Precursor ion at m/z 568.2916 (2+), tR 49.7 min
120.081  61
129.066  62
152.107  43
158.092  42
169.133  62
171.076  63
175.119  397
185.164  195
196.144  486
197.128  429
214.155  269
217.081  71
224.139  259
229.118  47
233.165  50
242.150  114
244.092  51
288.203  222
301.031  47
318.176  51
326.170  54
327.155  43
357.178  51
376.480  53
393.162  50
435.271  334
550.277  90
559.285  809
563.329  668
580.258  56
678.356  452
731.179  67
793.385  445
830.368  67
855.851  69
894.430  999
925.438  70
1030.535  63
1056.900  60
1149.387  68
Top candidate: QLTDDQFLR
Confidence in the match: very high, 99%
Not ruled out: -
Elemental formula: C49H78N14O17; Theoretical neutral mass: 1134.5669 Da; Matched intensity: 70%; Cleavages seen: 7 of 8; Organism: Candidatus Thiodictyon
Identified fragments:
175.12 y1
288.20 y2
435.27 y3
563.33 y4
678.36 y5
793.39 y6
894.43 y7
242.15 b2
158.09 y1-NH3
224.14 b2-H2O
326.17 b3-NH3
830.37 b7-H2O
214.16 a2
559.29 precursor-H2O²⁺
217.08 internal TD
244.09 internal DQ
120.08 imm. F

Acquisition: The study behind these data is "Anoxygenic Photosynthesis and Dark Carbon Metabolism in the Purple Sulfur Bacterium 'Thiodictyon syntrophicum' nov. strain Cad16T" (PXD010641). The sample was sourced from Candidatus Thiodictyon syntrophicum str. Cad16. Protease: trypsin. These are HCD spectra acquired on Q Exactive.